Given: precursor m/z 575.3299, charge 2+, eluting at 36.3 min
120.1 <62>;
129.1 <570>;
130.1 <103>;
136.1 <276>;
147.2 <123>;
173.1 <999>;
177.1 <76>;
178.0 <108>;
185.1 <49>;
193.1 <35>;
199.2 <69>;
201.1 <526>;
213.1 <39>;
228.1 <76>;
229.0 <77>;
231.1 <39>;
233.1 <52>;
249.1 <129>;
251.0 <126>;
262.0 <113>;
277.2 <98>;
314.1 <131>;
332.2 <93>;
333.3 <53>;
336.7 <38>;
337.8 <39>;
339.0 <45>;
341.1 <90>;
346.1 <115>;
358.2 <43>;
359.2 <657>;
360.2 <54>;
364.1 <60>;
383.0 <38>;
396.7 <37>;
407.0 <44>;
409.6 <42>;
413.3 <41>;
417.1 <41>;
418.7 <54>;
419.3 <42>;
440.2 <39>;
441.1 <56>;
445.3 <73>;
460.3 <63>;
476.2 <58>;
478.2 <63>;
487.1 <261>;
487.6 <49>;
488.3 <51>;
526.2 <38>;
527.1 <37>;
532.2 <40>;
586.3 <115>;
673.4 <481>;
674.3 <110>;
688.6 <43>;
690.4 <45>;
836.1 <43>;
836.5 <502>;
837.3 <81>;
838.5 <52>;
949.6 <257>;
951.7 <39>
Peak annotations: 129.1 (y1-18) | 136.1 (Y immonium) | 147.2 (y1) | 173.1 (a2) | 201.1 (b2) | 262.0 (y2) | 314.1 (b3) | 341.1 (y3-18) | 359.2 (y3) | 360.2 (y3 13C) | 487.1 (y4) | 586.3 (y5) | 673.4 (y6) | 674.3 (y6 13C) | 836.5 (y7) | 837.3 (y7 13C) | 949.6 (y8)
Peptide: SLIYSVKPDK (99%)
Share of listed intensity explained: 66%
Bonds covered: 8 of 9
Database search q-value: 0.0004

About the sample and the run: The enzyme used for digestion was trypsin. Method used for fragmentation: HCD. Fragment masses are of low resolution, good to about 0.5 m/z.